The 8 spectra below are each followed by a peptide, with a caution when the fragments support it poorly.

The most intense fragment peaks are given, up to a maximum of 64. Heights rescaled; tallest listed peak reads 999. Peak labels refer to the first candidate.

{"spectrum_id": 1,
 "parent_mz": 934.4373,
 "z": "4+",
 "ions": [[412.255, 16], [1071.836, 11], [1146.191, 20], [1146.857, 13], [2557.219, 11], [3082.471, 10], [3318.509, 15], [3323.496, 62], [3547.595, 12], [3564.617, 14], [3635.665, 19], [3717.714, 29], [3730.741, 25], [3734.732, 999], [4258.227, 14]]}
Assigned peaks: 412.26 = b(4), 1146.19 = y(29)+++, 3323.50 = y(28), 3547.60 = y(30)-NH3, 3564.62 = y(30), 3635.67 = y(31), 3734.73 = precursor
Suggested sequence: VAQLEAQC(+57.02)QEPC(+57.02)KDTVQIHDITGKDC(+57.02)QDIANK plus a sodium ion in place of a proton (+21.982 Da), site not determined, 0.40

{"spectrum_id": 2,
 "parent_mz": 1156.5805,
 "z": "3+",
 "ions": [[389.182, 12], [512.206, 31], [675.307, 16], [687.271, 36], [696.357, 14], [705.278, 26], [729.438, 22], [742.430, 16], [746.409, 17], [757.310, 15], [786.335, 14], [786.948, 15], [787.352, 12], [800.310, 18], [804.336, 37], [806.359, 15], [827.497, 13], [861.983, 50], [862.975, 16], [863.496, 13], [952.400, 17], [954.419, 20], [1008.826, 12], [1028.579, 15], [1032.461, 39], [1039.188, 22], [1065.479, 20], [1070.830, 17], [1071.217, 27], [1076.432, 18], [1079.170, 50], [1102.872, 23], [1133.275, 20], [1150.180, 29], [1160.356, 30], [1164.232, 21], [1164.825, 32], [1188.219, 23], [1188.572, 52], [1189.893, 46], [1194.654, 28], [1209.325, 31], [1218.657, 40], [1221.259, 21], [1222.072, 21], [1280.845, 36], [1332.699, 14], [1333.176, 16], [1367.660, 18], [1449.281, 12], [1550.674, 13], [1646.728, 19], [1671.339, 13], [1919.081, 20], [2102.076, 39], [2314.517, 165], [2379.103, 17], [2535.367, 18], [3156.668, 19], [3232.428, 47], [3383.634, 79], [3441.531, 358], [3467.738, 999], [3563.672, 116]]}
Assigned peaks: 687.27 = b(6)-H2O, 705.28 = b(6), 786.34 = b(7)-H2O, 804.34 = b(7), 827.50 = y(8), 861.98 = y(17)++, 1032.46 = b(9), 1218.66 = y(24)++, 1332.70 = y(26)++, 1646.73 = b(15), 1919.08 = y(19), 2535.37 = y(25), 3467.74 = precursor
Suggested sequence: EEGPYEVEVTYD(-18.01)GVPVPGSPFPLEAVAPTKPSK, 0.20 or EEGPYEVEVT(-18.01)YDGVPVPGSPFPLEAVAPTKPSK, 0.15
The site of the modification is ambiguous.

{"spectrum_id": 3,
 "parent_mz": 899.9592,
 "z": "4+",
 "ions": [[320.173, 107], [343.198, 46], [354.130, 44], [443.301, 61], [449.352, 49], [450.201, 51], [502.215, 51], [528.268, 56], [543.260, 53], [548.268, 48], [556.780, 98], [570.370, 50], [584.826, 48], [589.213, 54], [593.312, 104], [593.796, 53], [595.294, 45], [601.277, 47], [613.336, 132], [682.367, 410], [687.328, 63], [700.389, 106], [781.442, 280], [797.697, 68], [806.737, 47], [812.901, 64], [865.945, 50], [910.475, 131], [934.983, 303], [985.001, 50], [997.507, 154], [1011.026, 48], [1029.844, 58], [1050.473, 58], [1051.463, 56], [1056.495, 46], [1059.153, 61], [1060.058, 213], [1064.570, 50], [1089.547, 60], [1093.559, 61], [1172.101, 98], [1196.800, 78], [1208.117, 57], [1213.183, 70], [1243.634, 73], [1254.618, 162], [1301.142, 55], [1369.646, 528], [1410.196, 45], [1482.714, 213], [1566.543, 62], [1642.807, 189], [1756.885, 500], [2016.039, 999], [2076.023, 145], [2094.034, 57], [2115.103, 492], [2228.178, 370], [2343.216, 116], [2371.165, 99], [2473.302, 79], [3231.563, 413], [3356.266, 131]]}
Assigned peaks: 320.17 = b(2), 548.27 = y(15)+++, 556.78 = b(10)++, 593.31 = b(5)-H2O, 682.37 = b(6), 700.39 = y(6), 781.44 = b(7), 812.90 = y(15)-H2O++, 910.48 = b(8), 934.98 = y(17)++, 997.51 = b(9), 1172.10 = y(21)++, 1254.62 = b(12), 1369.65 = b(13), 1482.71 = b(14), 1642.81 = y(15), 2016.04 = y(18), 2115.10 = y(19), 2228.18 = y(20), 2343.22 = y(21)
Suggested sequence: RYPPPAVESDAADIVFLIDSSEGVRPDGFAHIR, 0.90
PTMs: none | Molecular formula: C161H246N44O50 | Mass error: +0.5 ppm | Peptide ends: one end was not made by the enzyme

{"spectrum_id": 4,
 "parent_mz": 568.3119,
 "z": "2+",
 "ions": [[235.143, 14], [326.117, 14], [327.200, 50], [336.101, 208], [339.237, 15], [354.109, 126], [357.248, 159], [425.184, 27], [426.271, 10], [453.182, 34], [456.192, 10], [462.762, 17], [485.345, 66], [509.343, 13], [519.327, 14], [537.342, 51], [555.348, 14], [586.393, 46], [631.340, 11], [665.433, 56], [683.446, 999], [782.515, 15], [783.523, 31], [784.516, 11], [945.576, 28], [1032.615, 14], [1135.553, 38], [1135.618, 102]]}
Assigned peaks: 326.12 = a(3), 336.10 = b(3)-H2O, 339.24 = y(3)-H2O, 354.11 = b(3), 357.25 = y(3), 425.18 = a(4), 426.27 = int(VPTK), 453.18 = b(4), 485.35 = y(4), 537.34 = int(PTKPI), 586.39 = y(5), 665.43 = y(6)-H2O, 683.45 = y(6), 782.52 = y(7), 945.58 = y(8), 1032.62 = y(9), 1135.62 = precursor
Suggested sequence: CSYVPTKPIK, 0.99
PTMs: none | Molecular formula: C52H86N12O14S | Mass error: -1.3 ppm

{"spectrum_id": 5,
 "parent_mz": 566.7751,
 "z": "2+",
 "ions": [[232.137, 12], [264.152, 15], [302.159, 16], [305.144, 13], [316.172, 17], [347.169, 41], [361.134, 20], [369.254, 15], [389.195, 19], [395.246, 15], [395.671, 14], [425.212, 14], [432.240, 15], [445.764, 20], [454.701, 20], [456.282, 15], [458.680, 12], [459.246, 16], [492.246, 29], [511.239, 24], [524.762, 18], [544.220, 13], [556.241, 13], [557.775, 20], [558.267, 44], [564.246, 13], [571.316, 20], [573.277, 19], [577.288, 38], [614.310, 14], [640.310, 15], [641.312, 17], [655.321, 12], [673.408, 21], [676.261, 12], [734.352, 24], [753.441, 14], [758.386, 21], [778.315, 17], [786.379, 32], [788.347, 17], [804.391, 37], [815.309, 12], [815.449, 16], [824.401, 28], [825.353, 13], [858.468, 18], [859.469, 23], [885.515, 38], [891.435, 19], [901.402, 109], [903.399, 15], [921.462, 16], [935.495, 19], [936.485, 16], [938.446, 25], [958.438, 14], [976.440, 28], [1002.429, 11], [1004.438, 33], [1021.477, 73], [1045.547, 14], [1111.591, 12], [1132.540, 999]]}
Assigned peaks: no ion series assigned
Suggested sequence: unknown

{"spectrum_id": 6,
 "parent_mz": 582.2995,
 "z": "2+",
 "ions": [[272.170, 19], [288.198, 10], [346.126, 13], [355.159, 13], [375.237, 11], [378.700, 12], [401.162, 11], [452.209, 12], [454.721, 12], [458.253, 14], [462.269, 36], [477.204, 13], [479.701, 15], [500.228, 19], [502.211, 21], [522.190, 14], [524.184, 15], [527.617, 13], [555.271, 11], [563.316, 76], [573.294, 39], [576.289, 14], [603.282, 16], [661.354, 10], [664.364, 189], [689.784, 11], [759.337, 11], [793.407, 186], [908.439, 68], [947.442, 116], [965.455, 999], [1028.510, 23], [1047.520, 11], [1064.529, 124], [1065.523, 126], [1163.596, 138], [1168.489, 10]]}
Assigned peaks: 346.13 = int(DET), 375.24 = y(3), 454.72 = y(8)++, 462.27 = y(4), 563.32 = y(5), 573.29 = precursor-H2O++, 664.36 = y(6), 793.41 = y(7), 908.44 = y(8), 947.44 = y(9)-H2O, 965.46 = y(9), 1064.53 = y(10), 1163.60 = precursor
Suggested sequence: VVGDETTSSLR, 0.99
PTMs: none | Molecular formula: C47H82N14O20 | Mass error: +1.3 ppm | Peptide ends: one end was not made by the enzyme

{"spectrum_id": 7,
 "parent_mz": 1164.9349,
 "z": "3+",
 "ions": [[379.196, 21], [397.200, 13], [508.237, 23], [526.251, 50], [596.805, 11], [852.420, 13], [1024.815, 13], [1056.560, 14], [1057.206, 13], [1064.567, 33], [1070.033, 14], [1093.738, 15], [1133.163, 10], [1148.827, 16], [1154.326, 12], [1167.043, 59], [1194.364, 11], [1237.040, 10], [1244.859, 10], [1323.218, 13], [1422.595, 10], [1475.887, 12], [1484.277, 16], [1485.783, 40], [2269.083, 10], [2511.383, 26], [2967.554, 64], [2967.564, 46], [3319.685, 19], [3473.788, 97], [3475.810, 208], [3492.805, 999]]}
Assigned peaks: 379.20 = b(4)-H2O, 508.24 = b(5)-H2O, 526.25 = b(5), 596.81 = y(10)++, 1064.57 = y(9), 1484.28 = y(27)++, 2511.38 = y(23), 2967.55 = y(27), 3492.81 = precursor
Suggested sequence: EPVAEPDIMATN(+0.98)GVVHVITNVLQPPANRPQER, 0.40 or EPVAEPDIMATNGVVHVITN(+0.98)VLQPPANRPQER, 0.10
The site of the modification is ambiguous.

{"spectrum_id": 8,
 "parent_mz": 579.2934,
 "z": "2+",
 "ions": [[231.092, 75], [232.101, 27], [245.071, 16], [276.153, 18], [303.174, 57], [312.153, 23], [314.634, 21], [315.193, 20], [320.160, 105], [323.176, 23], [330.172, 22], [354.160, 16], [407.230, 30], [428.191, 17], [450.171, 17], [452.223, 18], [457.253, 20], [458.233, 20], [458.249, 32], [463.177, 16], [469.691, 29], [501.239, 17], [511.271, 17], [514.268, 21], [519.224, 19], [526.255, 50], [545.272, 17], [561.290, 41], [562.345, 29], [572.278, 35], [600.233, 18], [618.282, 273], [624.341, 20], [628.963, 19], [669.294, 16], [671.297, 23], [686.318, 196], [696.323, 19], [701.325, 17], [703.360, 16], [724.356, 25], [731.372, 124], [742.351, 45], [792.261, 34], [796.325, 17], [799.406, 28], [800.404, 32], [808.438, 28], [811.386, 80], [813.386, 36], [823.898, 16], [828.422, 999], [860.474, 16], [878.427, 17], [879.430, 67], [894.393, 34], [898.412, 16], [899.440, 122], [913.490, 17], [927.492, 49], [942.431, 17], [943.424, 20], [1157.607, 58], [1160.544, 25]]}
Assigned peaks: 303.17 = y(2), 312.15 = b(3)-H2O, 330.17 = b(3), 526.26 = int(PLAEN(+0.98)), 618.28 = y(5), 731.37 = y(6), 811.39 = y(7)-NH3, 828.42 = y(7), 927.49 = y(8)
Suggested sequence: TEVPLAEN(+0.98)QR, 0.90 or TEVPLAENQ(+0.98)R, 0.05
The site of the modification is ambiguous.
PTMs: deamidation on N8 | Molecular formula: C48H80N14O19 | Mass error: -0.1 ppm

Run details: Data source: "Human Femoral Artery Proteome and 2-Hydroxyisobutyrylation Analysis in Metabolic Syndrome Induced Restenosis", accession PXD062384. The sample was sourced from Homo sapiens. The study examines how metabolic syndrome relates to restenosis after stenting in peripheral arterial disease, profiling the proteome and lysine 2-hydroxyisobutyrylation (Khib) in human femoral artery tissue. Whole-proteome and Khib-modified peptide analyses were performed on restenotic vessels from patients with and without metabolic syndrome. The protease used was trypsin. Data were collected on timsTOF Pro. Fragment peaks have been charge-reduced to 1+ wherever their charge could be determined.